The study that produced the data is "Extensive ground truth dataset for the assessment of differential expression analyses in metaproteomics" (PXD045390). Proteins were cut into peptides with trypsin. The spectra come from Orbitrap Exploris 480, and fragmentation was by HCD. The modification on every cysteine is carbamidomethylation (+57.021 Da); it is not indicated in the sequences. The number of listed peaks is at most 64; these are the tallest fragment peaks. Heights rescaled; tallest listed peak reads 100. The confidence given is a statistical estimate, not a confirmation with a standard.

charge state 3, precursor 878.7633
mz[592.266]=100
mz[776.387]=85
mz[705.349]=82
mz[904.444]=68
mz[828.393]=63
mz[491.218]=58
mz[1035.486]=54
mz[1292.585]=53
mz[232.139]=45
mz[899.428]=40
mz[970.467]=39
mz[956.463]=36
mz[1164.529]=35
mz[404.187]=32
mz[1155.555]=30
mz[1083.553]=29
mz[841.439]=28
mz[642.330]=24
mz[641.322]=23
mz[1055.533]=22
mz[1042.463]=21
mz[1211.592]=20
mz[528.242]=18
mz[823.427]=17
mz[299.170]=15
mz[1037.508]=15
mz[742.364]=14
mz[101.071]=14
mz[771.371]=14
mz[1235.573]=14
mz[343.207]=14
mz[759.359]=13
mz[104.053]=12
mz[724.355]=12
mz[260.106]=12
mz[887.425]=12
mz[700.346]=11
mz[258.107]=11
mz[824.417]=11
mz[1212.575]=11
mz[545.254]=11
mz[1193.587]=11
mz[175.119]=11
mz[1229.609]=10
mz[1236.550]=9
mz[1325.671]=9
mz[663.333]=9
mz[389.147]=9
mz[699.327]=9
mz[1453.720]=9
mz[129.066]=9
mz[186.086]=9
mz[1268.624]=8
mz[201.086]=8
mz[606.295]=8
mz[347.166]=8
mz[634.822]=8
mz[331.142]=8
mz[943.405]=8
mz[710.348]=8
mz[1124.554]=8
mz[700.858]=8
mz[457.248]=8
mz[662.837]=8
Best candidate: IGNQDLTVDVSSLGAEMQALTSGDGR (99%)
Mods: none
Chemical formula: C107H180N32O43S
Mass error: +3.0 ppm
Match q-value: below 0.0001
Protein: Aldose epimerase family protein (pRL90061, Q1M8N0)
Residues: 19-44
Precursor neutral mass: 2633.268 Da
Residues the ladder does not order: I1-D5, S11-L13
Peak identities:
y1+	175.119
y2+	232.139
y3+	347.166
y4+	404.187
y5+	491.218
y6+	592.266
y7+	705.349
y8+	776.387
y9+	904.444
y10+	1035.486
y11+	1164.529
y12+	1235.573
y13+	1292.585
b5+	528.242
b6+	641.322
b7+	742.364
b8+	841.439
b9+	956.463
b10+	1055.533
y8-NH3+	759.359
y9-NH3+	887.425
b7-H2O+	724.355
b8-H2O+	823.427
b8-NH3+	824.417
b11-H2O+	1124.554
b12-H2O+	1211.592
b12-NH3+	1212.575
b15-NH3+	1453.720
internal-AE	201.086
internal-GAE	258.107
internal-MQ	260.106
internal-MQA	331.142
internal-EMQ	389.147
imm(Q)	101.071
imm(M)	104.053
Probable second peptide in the scan: AGVDAGEVDEVILGQVLAAGEGQNPAR, 3+, precursor 879.12. Ions: b2+ 129.066, y3+ 343.207, y4+ 457.248, y6+ 642.330, b8+ 699.327, y7+ 771.371, y8+ 828.393, y9+ 899.428, y10+ 970.467, b11+ 1042.463, y11+ 1083.553, b12+ 1155.555, b13+ 1268.624